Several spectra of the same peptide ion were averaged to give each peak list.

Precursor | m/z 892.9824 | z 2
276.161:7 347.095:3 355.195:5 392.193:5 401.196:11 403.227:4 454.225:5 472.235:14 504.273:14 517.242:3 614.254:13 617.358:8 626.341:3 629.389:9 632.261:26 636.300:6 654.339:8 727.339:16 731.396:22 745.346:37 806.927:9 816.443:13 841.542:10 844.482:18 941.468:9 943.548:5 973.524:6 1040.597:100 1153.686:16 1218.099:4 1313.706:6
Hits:
1) TAIDAC(cam)LPVLNLIDTR | confident
Mods: carbamidomethylation on C6
Formula: C77H133N21O25S
Monoisotopic mass: 1783.9502 Da
Share of listed intensity explained: 82%
Residues the ladder does not order: T1-A2, I3-D4, I13-D14, T15-R16
Matched peaks:
276.161 7 y2
347.095 3 int. DAC(cam)
355.195 5 unknown
392.193 5 unknown
401.196 11 b4
403.227 4 unknown
454.225 5 b5-H2O
472.235 14 b5
504.273 14 y4
517.242 3 unknown
614.254 13 b6-H2O
617.358 8 y5
626.341 3 unknown
629.389 9 unknown
632.261 26 b6
636.300 6 unknown
654.339 8 unknown
727.339 16 b7-H2O
731.396 22 y6
745.346 37 b7
806.927 9 y14 2+
816.443 13 unknown
841.542 10 unknown
844.482 18 y7
941.468 9 b9
943.548 5 y8
973.524 6 unknown
1040.597 100 y9
1153.686 16 y10
1218.099 4 unknown
1313.706 6 y11

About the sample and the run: Species: Zea mays. These are CID spectra.